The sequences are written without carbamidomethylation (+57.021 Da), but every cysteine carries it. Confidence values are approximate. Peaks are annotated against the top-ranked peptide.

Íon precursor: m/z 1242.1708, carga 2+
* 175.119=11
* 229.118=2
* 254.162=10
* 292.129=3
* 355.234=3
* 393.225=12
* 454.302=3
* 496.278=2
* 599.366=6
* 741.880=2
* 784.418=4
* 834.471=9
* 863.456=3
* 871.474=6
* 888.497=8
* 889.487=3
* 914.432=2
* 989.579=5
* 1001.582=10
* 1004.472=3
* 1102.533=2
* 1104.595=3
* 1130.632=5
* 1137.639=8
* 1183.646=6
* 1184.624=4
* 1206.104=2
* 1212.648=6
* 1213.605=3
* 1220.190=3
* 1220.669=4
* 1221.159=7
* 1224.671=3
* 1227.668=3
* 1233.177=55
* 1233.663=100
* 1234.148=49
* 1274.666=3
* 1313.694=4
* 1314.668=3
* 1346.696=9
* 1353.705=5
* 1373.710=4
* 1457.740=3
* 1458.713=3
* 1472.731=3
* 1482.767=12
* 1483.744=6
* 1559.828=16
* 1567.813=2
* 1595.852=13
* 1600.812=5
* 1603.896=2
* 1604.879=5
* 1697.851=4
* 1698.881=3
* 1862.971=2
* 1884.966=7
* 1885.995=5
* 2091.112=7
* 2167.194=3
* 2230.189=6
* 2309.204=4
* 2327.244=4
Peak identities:
  175.119 y(1) +R
  393.225 y(3) +AF
  888.497 y(8)
  1001.582 y(9) +I
  1130.632 y(10) +E
  1346.696 y(12) +SE
  1884.966 y(17)
  2230.189 y(20) +FVV
  2327.244 y(21) +P
  254.162 b(2) +RP
  599.366 b(5) +FVV
  1137.639 b(10)
  1224.671 b(11) +S
  1353.705 b(12) +E
  1482.767 b(13) +E
  741.880 b(13)++
  1595.852 b(14) +I
  1862.971 b(17) +PGI
  2091.112 b(19) +VE
  2309.204 b(21) +AF
  871.474 y(8)-NH3
  1457.740 y(13)-H2O
  1458.713 y(13)-NH3
  1233.177 parent-H2O++
  1233.663 parent-NH3++
  229.118 internal VE
  496.278 internal PGIVE
  889.487 y(8) M+1
  1234.148 parent-NH3++ M+1
  1885.995 y(17) M+1
Match: RPFVVPQALESEEIPGIVEAFR - 99%
Error: +2.0 ppm; Matched intensity: 73%; Bond coverage: 11 of 21; Order taken from the database: F3-V5, P6-E10, P15-I17, V18-E19, A20-F21

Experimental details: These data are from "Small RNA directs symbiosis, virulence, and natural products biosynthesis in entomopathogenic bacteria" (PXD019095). The origin of the sample is Photorhabdus laumondii. Proteins were cut into peptides with trypsin. Instrument used: Q Exactive.